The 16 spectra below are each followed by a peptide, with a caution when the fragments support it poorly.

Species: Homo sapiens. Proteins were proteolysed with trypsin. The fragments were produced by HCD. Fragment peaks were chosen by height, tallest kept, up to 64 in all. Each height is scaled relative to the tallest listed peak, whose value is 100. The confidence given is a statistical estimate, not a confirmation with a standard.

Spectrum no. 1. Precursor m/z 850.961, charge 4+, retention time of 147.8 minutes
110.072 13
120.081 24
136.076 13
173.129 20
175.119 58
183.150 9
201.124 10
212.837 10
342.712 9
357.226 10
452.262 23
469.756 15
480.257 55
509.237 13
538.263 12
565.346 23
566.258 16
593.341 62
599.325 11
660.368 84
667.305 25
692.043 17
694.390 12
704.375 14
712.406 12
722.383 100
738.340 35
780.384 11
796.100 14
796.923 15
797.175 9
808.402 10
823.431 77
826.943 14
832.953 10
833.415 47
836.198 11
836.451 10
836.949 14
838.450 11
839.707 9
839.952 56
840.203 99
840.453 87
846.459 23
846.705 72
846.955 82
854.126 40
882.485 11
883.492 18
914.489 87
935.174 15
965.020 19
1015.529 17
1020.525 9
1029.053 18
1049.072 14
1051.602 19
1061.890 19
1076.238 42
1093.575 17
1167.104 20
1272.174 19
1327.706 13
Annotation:
120.081  F immonium
136.076  Y immonium
173.129  a2
175.119  y1
201.124  b2
357.226  b3
469.756  b8++
599.325  b5
660.368  y6
692.043  y17+++
712.406  b6
826.943  y14-NH3++
838.450  b20+++
846.459  p-H2O++++
846.705  p-NH3++++
846.955  p-NH3++++ isotope
854.126  y21+++
883.492  y15-NH3++
914.489  b22+++
965.020  y16-NH3++
1015.529  y25+++
1029.053  y17-NH3++
1076.238  b27+++
1093.575  y18-NH3++
1167.104  y19-NH3++
1272.174  y21-NH3++
1327.706  b11
Candidate sequences:
1. TVRQNLEPLFEQYINNLRRQLDSIVGER (90%)
Mods: none
Order not shown by the fragments: T1-V2, Q4-N5, L9-E11, Q12-Q20, L21-D22, S23-E27

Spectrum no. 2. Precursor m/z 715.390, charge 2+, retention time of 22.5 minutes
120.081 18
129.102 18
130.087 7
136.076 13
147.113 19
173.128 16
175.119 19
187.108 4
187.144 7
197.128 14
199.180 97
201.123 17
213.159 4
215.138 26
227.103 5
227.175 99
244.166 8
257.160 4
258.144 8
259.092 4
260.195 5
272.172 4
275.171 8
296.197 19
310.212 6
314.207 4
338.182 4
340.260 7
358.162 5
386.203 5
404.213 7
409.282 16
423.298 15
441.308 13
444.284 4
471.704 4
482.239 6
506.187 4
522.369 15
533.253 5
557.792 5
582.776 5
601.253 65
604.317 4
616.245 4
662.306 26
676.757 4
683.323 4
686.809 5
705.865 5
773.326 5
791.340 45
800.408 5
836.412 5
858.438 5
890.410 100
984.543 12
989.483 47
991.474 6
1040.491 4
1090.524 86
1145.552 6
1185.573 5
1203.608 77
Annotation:
129.102  y1-H2O
130.087  y1-NH3
147.113  y1
173.128  internal-TV-CO
187.144  internal-IT-CO
197.128  internal-IT-H2O
199.180  a2
201.123  internal-TV
215.138  internal-IT
227.175  b2
257.160  y2-H2O
258.144  y2-NH3
259.092  internal-EE
275.171  y2
296.197  internal-ITV-H2O
314.207  internal-ITV
340.260  b3
358.162  internal-VEE
386.203  y3-H2O
404.213  y3
423.298  b4-H2O
441.308  b4
522.369  b5-H2O
533.253  y4
662.306  y5
773.326  y6-H2O
791.340  y6
890.410  y7
989.483  y8
1090.524  y9
1203.608  y10
Candidate sequences:
1. IIITVVEEQ[Deamidated]EQK (99%)
Mods: deamidation on Q9
Source protein: Plectin (PLEC, Q15149)
Order not shown by the fragments: none

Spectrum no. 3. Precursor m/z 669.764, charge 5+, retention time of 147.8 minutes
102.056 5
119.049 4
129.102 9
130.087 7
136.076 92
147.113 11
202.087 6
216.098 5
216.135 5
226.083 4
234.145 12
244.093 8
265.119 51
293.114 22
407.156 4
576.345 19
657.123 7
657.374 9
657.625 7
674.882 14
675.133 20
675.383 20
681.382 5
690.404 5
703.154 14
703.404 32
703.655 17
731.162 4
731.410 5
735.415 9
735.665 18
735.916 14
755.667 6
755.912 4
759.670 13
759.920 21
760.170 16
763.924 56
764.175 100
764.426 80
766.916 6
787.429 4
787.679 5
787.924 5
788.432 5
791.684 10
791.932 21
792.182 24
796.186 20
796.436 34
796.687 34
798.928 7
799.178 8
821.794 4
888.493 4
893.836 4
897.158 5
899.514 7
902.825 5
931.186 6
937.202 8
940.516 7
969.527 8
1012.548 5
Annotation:
102.056  E immonium
129.102  y1-H2O
130.087  y1-NH3
136.076  Y immonium
147.113  y1
216.135  y2-H2O
234.145  y2
265.119  a2
293.114  b2
407.156  b3
576.345  y15+++
681.382  y18+++
690.404  y6
899.514  y24+++
937.202  y25+++
Candidate sequences:
1. YENELALRQSVEADINGLRRVLDELTLSK (90%)
Mods: none
Source protein: Keratin, type I cytoskeletal 13 (KRT13, P13646)
Order not shown by the fragments: Y1-E2, A6-V11, E12-D14, I15-D23, E24-L27

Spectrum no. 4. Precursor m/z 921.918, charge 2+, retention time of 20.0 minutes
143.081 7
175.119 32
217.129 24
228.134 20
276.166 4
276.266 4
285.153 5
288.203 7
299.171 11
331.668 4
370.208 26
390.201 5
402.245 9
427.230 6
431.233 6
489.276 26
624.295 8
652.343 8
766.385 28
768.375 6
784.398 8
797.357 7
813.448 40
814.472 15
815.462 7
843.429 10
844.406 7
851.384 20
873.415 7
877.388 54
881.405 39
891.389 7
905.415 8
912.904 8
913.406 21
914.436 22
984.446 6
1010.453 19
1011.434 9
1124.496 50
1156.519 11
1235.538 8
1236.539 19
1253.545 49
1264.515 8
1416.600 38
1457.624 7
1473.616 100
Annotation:
175.119  y1
228.134  internal-NI
288.203  y2
370.208  b4
402.245  y3
427.230  b5
489.276  y4
652.343  y5
766.385  y6
881.405  y7
912.904  p-H2O++
913.406  p-NH3++
1010.453  y8
1124.496  y9
1235.538  y10-H2O
1253.545  y10
1416.600  y11
1473.616  y12
Candidate sequences:
1. [Acetyl]-AAGKGYENEDNYSNIR (98%)
Mods: acetylation on the N-terminus
Source protein: Phosphatidylinositol-3,5-bisphosphate 3-phosphatase MTMR6 (MTMR6, Q9Y217)
Order not shown by the fragments: A1-K4

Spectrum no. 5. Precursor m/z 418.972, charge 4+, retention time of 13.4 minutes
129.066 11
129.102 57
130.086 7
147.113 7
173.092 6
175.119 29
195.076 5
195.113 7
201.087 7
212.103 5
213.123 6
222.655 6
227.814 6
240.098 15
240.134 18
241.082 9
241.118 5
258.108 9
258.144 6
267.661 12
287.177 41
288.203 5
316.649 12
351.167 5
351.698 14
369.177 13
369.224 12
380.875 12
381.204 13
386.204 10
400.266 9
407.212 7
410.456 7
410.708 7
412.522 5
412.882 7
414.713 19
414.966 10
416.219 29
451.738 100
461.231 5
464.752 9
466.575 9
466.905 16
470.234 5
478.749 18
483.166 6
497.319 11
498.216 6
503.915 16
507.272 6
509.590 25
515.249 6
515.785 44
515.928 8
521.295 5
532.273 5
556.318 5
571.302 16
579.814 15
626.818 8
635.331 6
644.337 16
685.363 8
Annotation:
173.092  internal-AE-CO
175.119  y1
201.087  internal-AE
222.655  y3++
240.098  internal-EQ-H2O
240.134  b2-H2O
241.118  b2-NH3
258.108  internal-EQ
258.144  b2
287.177  y4++
288.203  y2
351.698  y5++
369.177  b3-NH3
386.204  b3
407.212  y6-H2O++
414.713  p-NH3++++
414.966  p-NH3++++ isotope
416.219  y6++
451.738  y7++
498.216  b4-NH3
507.272  y8-NH3++
515.249  b4
515.785  y8++
556.318  y4-NH3
571.302  y9-NH3++
579.814  y9++
635.331  y10-H2O++
644.337  y10++
685.363  y5-NH3
Candidate sequences:
1. KEQEQKAEEERIR (99%)
Mods: none
Source protein: Spliceosome-associated protein CWC15 homolog (CWC15, Q9P013)
Order not shown by the fragments: K1-E2

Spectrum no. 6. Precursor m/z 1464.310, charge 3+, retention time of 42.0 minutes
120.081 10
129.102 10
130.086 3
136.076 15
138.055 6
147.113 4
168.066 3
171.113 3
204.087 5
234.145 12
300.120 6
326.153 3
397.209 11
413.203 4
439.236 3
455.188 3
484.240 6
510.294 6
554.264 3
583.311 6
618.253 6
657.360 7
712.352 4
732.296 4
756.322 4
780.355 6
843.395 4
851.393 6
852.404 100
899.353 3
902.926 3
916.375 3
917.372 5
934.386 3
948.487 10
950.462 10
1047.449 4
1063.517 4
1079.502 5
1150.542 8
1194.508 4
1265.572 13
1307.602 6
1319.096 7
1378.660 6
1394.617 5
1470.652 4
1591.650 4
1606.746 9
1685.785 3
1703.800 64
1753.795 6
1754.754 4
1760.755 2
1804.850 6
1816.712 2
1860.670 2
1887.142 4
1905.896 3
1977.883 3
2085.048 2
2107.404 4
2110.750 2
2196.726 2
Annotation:
120.081  F immonium
129.102  y1-H2O
130.086  y1-NH3
136.076  Y immonium
147.113  y1
171.113  internal-AV
234.145  y2
300.120  internal-PSD
326.153  internal-PPM
397.209  y3
413.203  internal-PSDI
439.236  internal-PPML
455.188  internal-PENN
484.240  internal-PSDIA
510.294  y4
554.264  internal-PPMLD
583.311  internal-PSDIAV
618.253  internal-PENNY
657.360  y5
732.296  internal-PENNYN
780.355  b7
843.395  y15-H2O++
851.393  b8
852.404  y15++
902.926  y16++
948.487  y8
950.462  b9
1063.517  y9
1079.502  b10
1150.542  y10
1319.096  y23++
1378.660  y12
1394.617  b12
1606.746  y14
1685.785  y15-H2O
1703.800  y15
1754.754  b16
1804.850  y16
1905.896  y17
Candidate sequences:
1. GFYPSDIAVEWESSGQ[Deamidated]PENNYNTTPPMLDSDGSFFLYSK (65%)
2. GFYPSDIAVEWESSGQPENNYNTTPPMLDSDGSFFLYSK as its M+1 isotope (25%)
The extra dalton could be deamidation or an isotope peak.
Source protein: Immunoglobulin heavy constant gamma 3 (IGHG3, P01860)

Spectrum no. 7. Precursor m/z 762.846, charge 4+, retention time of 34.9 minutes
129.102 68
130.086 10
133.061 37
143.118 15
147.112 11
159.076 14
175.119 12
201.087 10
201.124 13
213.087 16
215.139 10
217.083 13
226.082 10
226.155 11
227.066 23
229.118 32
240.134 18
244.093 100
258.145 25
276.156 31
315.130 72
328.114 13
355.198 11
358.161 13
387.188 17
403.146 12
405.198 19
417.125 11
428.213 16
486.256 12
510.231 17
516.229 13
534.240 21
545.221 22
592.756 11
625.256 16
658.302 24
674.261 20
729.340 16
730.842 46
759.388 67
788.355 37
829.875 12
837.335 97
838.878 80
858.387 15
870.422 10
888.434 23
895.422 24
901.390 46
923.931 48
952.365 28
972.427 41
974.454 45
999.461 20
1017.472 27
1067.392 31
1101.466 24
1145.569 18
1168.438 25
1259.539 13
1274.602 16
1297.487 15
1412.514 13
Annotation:
129.102  y1-H2O
130.086  y1-NH3
147.112  y1
159.076  internal-TG
201.087  internal-AE
215.139  internal-LT
217.083  internal-TD
226.082  b2-H2O
226.155  internal-PK
227.066  b2-NH3
244.093  b2
258.145  y2-H2O
276.156  y2
315.130  b3
355.198  internal-EPK
387.188  y3-H2O
403.146  internal-TDGE
405.198  y3
417.125  internal-DDDA
428.213  b4
516.229  y4-H2O
534.240  y4
592.756  b11-H2O++
730.842  y12++
759.388  y6
788.355  y13++
829.875  y14-H2O++
838.878  y14++
870.422  y7-H2O
888.434  y7
895.422  y15++
901.390  b8
923.931  y16++
972.427  b9
974.454  y17++
999.461  y8-H2O
1017.472  y8
1101.466  b10
1145.569  y9
1259.539  b12
1274.602  y10
Candidate sequences:
1. DQALKDDDAETGLTDGEEKEEPKEEEK (99%)
Mods: none
Source protein: Synaptotagmin-1 (SYT1, P21579)
Order not shown by the fragments: D1-Q2, K5-D8, G16-E17, P22-K23

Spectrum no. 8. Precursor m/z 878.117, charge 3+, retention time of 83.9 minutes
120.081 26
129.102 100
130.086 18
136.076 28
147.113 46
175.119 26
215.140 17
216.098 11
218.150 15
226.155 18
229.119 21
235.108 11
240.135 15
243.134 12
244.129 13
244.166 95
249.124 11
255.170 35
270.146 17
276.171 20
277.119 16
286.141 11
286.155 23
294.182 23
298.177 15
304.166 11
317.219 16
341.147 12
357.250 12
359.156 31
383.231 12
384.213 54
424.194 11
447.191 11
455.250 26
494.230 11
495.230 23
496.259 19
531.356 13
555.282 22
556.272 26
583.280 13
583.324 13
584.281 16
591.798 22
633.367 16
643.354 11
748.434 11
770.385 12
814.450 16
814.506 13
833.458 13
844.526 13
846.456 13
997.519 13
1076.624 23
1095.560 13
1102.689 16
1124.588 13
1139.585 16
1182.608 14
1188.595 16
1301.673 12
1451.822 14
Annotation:
120.081  F immonium
129.102  y1-H2O
130.086  y1-NH3
136.076  Y immonium
147.113  y1
226.155  y2-H2O
244.166  y2
286.141  b2
357.250  y3
455.250  y4-NH3
Candidate sequences:
1. [Acetyl]-KDDPIGNLNTAFEVAEKYLDIPK (55%)
2. other (45%)

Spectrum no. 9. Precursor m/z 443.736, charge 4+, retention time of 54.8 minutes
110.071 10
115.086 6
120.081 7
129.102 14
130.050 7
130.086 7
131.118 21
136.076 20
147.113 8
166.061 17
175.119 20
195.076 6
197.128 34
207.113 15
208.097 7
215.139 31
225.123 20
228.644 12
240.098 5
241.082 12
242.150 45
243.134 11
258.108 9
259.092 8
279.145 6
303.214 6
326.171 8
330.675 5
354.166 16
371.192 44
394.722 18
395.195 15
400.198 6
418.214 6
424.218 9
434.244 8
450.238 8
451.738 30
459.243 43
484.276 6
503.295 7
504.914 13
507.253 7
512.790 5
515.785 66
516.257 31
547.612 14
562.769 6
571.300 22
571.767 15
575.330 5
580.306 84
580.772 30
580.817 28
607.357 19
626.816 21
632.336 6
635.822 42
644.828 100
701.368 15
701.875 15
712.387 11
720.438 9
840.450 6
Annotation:
129.102  y1-H2O
130.086  y1-NH3
147.113  y1
215.139  internal-EI-CO
225.123  b2-NH3
240.098  internal-QE-H2O
241.082  internal-EE-H2O
242.150  b2
243.134  internal-EI
258.108  internal-QE
259.092  internal-EE
303.214  y2
354.166  b3-NH3
371.192  b3
394.722  y6++
450.238  y7-H2O++
459.243  y7++
484.276  b4
503.295  y4
515.785  y8++
571.300  y9-H2O++
580.306  y9++
632.336  y5
635.822  y10-H2O++
644.828  y10++
701.368  y11++
701.875  y11++ isotope
Candidate sequences:
1. LQEIEELEREAERK (99%)
Mods: none
Source protein: SRSF protein kinase 2 (SRPK2, P78362)
Order not shown by the fragments: L1-Q2, A11-E12

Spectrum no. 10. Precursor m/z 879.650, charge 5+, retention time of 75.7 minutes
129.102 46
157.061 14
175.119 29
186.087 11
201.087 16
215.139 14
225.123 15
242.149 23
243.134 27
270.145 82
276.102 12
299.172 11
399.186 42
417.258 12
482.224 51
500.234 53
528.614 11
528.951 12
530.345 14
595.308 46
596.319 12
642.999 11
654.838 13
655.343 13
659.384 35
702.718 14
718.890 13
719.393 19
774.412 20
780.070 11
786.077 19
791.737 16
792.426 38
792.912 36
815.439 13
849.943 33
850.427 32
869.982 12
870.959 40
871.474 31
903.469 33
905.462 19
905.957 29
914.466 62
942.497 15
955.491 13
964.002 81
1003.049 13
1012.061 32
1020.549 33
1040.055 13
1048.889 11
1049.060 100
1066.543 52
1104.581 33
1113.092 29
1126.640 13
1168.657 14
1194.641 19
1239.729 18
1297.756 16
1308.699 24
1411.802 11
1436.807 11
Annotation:
175.119  y1
417.258  y3
528.614  y12+++
528.951  y12+++ isotope
530.345  y4
642.999  y15+++
654.838  y10++
655.343  y10++ isotope
659.384  y5
718.890  y11++
719.393  y11++ isotope
774.412  y6
786.077  y19+++
792.426  y12++
849.943  y13++
903.469  y7
905.462  y14-H2O++
905.957  y14-NH3++
914.466  y14++
955.491  y15-NH3++
964.002  y15++
1020.549  y16++
1040.055  y17-H2O++
1049.060  y17++
1066.543  y8
1113.092  y18++
1194.641  y9
Candidate sequences:
1. [Carbamyl]-Q[Deamidated]LETLGQEKLKLEAELGNMQGLVEDFKNKYEDEINKR (30%)
2. [Carbamyl]-QLETLGQEKLKLEAELGN[Deamidated]MQGLVEDFKNKYEDEINKR (20%)
3. [Carbamyl]-QLETLGQ[Deamidated]EKLKLEAELGNMQGLVEDFKNKYEDEINKR (15%)
4. [Carbamyl]-QLETLGQEKLKLEAELGNMQ[Deamidated]GLVEDFKNKYEDEINKR (10%)
5. other (25%)
Positional isomers that this scan does not fully resolve.

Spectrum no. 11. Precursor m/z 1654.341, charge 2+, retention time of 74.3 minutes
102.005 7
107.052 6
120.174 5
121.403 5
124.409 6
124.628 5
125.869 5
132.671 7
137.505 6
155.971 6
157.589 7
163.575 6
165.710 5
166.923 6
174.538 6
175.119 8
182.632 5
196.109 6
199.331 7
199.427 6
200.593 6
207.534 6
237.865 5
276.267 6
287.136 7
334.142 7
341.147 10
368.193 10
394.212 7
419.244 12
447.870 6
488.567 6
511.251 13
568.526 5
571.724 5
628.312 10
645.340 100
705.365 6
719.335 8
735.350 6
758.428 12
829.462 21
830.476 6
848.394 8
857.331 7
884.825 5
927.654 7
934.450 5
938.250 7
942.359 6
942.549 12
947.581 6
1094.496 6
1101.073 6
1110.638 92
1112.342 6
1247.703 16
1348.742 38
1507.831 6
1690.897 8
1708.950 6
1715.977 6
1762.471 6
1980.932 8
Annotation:
175.119  y1
287.136  b4
334.142  internal-FDA
341.147  internal-PDQ
368.193  b5-H2O
419.244  y3
511.251  internal-PDQVA
628.312  y5-NH3
645.340  y5
719.335  b8
758.428  y6
829.462  y7
848.394  b9-H2O
942.549  y8
1110.638  y10
1247.703  y11
1348.742  y12
1690.897  y15
Candidate sequences:
1. GAGTVFDAFPDQVAIQLNDTHPALAIPELMR (90%)
Mods: none
Source protein: Glycogen phosphorylase, liver form (PYGL, P06737)
Order not shown by the fragments: G1-T4, V5-A8, F9-Q16, L17-D19, P22-A23, P27-E28, L29-M30

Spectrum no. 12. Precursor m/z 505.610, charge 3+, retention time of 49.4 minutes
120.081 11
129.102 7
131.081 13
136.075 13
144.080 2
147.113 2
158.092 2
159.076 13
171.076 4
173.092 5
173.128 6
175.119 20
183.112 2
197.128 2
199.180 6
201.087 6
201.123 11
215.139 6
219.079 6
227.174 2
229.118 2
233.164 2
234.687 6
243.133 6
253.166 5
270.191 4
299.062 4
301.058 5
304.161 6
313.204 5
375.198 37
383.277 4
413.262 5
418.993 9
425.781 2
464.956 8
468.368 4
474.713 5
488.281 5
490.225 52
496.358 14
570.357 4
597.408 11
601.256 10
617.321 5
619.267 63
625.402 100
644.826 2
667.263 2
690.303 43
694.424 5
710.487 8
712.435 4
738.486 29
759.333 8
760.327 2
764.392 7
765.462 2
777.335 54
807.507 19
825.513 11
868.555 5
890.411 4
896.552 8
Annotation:
131.081  internal-SA-CO
158.092  y1-NH3
159.076  internal-SA
173.092  internal-AE-CO
173.128  internal-IS-CO
175.119  y1
183.112  internal-IS-H2O
199.180  internal-LL-CO
201.087  internal-AE
201.123  internal-IS
215.139  internal-LE-CO
227.174  internal-LL
243.133  internal-LE
304.161  y2
313.204  b5++
375.198  y3
413.262  b7++
490.225  y4
496.358  b4
601.256  y5-H2O
619.267  y5
625.402  b5
690.303  y6
738.486  b6
759.333  y7-H2O
777.335  y7
807.507  b7-H2O
825.513  b7
868.555  a8
890.411  y8
896.552  b8
Candidate sequences:
1. [Acetyl]-VKLLEISAEDAER (90%)
Mods: acetylation on the N-terminus
Source protein: Pre-mRNA-splicing factor SYF2 (SYF2, O95926)
Order not shown by the fragments: V1-L4

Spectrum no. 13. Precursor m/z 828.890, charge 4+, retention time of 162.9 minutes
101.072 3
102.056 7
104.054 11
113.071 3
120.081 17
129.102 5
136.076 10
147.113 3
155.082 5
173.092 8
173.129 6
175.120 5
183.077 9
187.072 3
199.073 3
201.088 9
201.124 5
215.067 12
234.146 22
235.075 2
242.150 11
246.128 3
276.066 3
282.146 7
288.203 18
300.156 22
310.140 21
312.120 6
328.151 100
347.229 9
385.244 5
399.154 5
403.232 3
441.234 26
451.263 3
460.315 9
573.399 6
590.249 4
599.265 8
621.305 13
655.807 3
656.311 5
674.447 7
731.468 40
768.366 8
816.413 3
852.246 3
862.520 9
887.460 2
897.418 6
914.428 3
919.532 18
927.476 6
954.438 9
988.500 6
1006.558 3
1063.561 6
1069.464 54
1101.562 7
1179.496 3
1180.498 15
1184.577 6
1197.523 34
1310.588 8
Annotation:
101.072  Q immonium
102.056  a1
104.054  M immonium
120.081  F immonium
129.102  y1-H2O
147.113  y1
173.092  a2
183.077  b2-H2O
201.088  b2
234.146  y2
312.120  b3-H2O
347.229  y3
385.244  internal-GTLL
399.154  b4-H2O
451.263  y9-H2O++
460.315  y4
573.399  y5
674.447  y6
731.468  y7
852.246  b7
862.520  y8
887.460  y19++
919.532  y9
1006.558  y10
1101.562  y23-NH3++
Candidate sequences:
1. EAESC[Carbamidomethyl]DC[Carbamidomethyl]LQGFQLTHSLGGGTGSGMGTLLISK as its M+1 isotope (60%)
2. EAESC[Carbamidomethyl]DC[Carbamidomethyl]LQ[Deamidated]GFQLTHSLGGGTGSGMGTLLISK (10%)
3. EAESC[Carbamidomethyl]DC[Carbamidomethyl]LQ[Deamidated]GFQLTHSLGGGTGSGMGTLLLSK (10%)
4. EAESC[Carbamidomethyl]DC[Carbamidomethyl]LQGFQ[Deamidated]LTHSLGGGTGSGMGTLLISK (10%)

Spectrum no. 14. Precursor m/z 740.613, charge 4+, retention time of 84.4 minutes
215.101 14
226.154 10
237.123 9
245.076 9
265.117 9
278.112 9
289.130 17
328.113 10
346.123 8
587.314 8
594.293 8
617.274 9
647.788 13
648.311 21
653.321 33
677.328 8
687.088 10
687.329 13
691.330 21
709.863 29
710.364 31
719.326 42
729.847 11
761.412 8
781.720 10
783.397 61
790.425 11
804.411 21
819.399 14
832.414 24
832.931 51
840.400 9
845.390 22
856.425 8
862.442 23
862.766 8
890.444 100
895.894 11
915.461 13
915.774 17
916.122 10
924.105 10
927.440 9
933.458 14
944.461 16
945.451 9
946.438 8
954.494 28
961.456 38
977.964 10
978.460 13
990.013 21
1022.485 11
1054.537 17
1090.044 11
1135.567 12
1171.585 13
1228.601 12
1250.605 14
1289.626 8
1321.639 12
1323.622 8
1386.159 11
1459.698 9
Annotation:
215.101  b2
278.112  internal-NY
289.130  internal-C[Carbamidomethyl]K
617.274  b5
647.788  b11++
653.321  y10++
677.328  y5-NH3
709.863  y11++
710.364  y11++ isotope
783.397  y12++
819.399  y20+++
832.931  y13++
840.400  y6-NH3
890.444  y14++
954.494  y15++
990.013  y16++
1054.537  y17++
1090.044  y18++
1171.585  y19++
1228.601  y20++
Candidate sequences:
1. DVC[Carbamidomethyl]KNYAEAKDVFLGMFLYEYARR as its M+1 isotope (90%)
Mods: carbamidomethylation on C3
Source protein: Albumin (ALB, P02768)
Order not shown by the fragments: D1-V2, C3-K4, G15-R24

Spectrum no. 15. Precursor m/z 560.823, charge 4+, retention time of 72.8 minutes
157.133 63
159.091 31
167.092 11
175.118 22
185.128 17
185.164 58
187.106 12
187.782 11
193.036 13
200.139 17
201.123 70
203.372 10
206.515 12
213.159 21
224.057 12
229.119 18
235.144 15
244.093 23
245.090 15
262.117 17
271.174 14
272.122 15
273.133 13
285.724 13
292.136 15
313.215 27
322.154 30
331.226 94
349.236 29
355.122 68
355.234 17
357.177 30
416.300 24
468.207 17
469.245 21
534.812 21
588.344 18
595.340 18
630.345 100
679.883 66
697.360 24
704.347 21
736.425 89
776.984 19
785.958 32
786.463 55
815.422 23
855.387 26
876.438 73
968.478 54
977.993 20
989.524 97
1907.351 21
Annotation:
157.133  a2
175.118  y1
185.128  b2
200.139  y3-NH3++
271.174  y2-NH3
355.234  internal-LVAA
357.177  internal-LQD
416.300  y3
630.345  y11++
679.883  y12++
736.425  y13++
785.958  y14++
786.463  y14++ isotope
876.438  y7
989.524  y8
Candidate sequences:
1. ALQDQLVLVAAKLDTEDKLR as its M+1 isotope (90%)
Mods: none
Source protein: Angiotensinogen (AGT, P01019)
Order not shown by the fragments: A1-L2, Q3-L6, A10-K12, D14-D17, K18-L19

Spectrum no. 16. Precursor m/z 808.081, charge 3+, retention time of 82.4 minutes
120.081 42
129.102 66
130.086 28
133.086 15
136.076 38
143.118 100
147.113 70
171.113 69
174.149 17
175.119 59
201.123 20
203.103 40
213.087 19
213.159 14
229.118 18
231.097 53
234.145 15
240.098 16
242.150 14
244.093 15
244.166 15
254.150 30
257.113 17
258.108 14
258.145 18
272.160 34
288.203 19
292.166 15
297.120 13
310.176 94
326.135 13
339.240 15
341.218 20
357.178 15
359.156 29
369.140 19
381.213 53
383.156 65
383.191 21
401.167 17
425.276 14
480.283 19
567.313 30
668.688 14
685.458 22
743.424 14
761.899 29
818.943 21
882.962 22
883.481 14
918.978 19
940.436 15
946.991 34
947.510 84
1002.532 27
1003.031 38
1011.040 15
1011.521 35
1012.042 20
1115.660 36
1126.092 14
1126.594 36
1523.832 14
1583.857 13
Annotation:
129.102  y1-H2O
130.086  y1-NH3
136.076  Y immonium
143.118  a2
147.113  y1
171.113  b2
240.098  internal-GAE-H2O
244.166  a3
254.150  b3-H2O
258.108  internal-GAE
258.145  internal-SVA
272.160  b3
292.166  y2-H2O
310.176  y2
341.218  internal-NLL
359.156  internal-TEQ
381.213  y3
383.191  b4-H2O
480.283  y4
567.313  y5
761.899  y13++
882.962  y15++
946.991  y17++
Candidate sequences:
1. AVTEQGAELSNEERNLLSVAYK as its M+1 isotope (90%)
Mods: none
Source protein: 14-3-3 protein theta (YWHAQ, P27348)
Order not shown by the fragments: A1-V2, E4-Q5, G6-A7, E8-L9, S10-L17